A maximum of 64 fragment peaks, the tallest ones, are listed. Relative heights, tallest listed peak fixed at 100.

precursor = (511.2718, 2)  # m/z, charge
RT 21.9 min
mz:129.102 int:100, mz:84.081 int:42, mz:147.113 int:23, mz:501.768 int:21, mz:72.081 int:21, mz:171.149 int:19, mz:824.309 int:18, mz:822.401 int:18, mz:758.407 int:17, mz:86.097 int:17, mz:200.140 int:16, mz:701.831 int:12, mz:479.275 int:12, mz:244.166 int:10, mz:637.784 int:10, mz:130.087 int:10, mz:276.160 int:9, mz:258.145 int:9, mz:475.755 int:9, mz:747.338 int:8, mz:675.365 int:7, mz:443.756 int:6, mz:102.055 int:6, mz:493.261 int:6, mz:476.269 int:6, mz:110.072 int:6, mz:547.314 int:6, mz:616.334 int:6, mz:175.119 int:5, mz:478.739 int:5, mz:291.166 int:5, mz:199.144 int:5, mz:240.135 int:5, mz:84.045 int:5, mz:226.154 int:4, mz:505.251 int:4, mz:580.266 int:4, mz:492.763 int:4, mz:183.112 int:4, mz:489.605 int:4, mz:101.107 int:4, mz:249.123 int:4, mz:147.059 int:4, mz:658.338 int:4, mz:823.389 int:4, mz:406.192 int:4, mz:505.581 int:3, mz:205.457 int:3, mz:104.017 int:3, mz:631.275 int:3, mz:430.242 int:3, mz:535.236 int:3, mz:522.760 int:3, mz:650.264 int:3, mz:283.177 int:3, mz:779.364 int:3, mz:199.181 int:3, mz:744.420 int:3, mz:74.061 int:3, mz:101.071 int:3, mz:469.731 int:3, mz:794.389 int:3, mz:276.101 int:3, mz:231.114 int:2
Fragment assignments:
129.10	y1-H2O
84.08	immonium K-NH3
147.11	y1
822.40	y7
758.41	y7-CH4SO
86.10	immonium L/I
200.14	b2
479.28	parent-CH4SO++
130.09	y1-NH3
276.16	y2
258.15	y2-H2O
475.76	y8++
675.37	y6
443.76	y8-CH4SO++
102.06	immonium E
476.27	y4
547.31	y5
84.05	immonium E-H2O
183.11	b2-NH3
101.11	immonium K
658.34	y6-NH3
283.18	b3-CH4SO
101.07	immonium Q
Candidate sequences:
1. AKM(+15.99)QASIEK 99%
Mods: oxidation on M3
Elemental formula: C42H76N12O15S
Monoisotopic mass: 1020.5274 Da
Precursor error: +1.6 ppm
From protein: Nucleophosmin (NPM1, P06748)
Protein positions: 249-257
Organism: Homo sapiens
Residues whose order the peaks leave open: S6-I7

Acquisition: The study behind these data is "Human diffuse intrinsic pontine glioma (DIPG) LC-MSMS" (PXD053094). Sample origin: Homo sapiens. Proteins were digested with trypsin. Instrument = Q Exactive HF; fragmentation = HCD.